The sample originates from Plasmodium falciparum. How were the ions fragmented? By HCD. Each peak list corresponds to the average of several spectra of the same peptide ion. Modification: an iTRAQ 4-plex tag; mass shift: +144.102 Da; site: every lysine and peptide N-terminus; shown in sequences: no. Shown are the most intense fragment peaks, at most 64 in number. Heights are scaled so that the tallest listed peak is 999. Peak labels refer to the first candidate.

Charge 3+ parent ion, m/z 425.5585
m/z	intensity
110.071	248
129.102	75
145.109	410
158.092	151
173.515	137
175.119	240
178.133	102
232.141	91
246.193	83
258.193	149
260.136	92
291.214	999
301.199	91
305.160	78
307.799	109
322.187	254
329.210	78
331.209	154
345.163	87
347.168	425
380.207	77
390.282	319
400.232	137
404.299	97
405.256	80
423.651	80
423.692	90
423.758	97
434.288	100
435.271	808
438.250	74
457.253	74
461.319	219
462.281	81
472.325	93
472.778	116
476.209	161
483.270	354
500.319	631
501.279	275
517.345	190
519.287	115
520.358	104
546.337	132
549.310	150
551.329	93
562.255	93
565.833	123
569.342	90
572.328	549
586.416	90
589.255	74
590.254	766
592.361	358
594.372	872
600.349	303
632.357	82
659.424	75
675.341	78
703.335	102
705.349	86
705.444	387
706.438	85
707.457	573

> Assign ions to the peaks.
175.119 = y1; 322.187 = y2; 435.271 = y3; 572.328 = y4; 400.232 = y6 2+; 232.141 = b1; 347.168 = b2; 476.209 = b3; 590.254 = b4; 703.335 = b5; 158.092 = y1-NH3; 305.160 = y2-NH3; 562.255 = a4; 675.341 = a5; 110.071 = H immonium; 145.109 = tag ion

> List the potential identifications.
  SDENIHIFR	0.99